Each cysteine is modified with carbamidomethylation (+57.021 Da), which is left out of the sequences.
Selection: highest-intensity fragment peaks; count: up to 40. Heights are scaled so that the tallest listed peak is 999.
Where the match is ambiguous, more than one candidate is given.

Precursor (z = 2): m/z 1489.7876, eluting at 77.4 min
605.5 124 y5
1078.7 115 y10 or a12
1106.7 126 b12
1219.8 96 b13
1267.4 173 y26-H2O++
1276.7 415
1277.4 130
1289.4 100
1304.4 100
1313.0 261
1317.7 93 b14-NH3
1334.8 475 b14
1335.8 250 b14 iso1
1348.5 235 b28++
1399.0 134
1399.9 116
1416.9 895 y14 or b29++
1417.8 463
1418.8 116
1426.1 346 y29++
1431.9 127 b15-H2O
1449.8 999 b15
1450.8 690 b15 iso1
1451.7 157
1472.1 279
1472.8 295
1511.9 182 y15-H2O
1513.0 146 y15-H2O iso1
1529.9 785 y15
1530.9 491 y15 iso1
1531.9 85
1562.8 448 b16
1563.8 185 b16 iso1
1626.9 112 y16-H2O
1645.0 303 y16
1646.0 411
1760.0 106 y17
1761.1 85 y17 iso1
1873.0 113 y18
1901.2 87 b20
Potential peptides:
- KIADALASAAGHLDDLPGALSALSDLHAHK - probable
Calculated monoisotopic mass: 2977.5621 Da
Matched intensity: 72%
From protein: Alpha-globin (Hbat1, A8DUV1)
Protein positions: 62-91
Protein's organism: Mus musculus

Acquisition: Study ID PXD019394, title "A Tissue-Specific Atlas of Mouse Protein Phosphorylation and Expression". The origin of the sample is Mus musculus. Experimental condition: run type: fraction series; material: brain; extract: whole proteome, in-gel tryptic digest; fraction: 12. Protein cleavage by trypsin. The spectra come from LTQ Orbitrap, and fragmentation was by CID. Fragments were measured at unit resolution, so match them within 0.5 m/z.